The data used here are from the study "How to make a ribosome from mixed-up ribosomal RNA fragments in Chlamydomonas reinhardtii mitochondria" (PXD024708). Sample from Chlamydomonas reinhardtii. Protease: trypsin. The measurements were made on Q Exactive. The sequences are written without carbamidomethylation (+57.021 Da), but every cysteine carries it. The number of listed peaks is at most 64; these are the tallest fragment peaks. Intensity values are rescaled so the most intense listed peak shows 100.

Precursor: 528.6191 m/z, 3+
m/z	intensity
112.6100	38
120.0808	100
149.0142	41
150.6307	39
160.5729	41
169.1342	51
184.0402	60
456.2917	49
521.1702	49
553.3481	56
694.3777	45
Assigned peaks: F immonium = 120.0808, y(4) = 456.2917, y(5) = 553.3481
Top candidate: AEPVALDSFTPPLAR
Estimated confidence: 0.60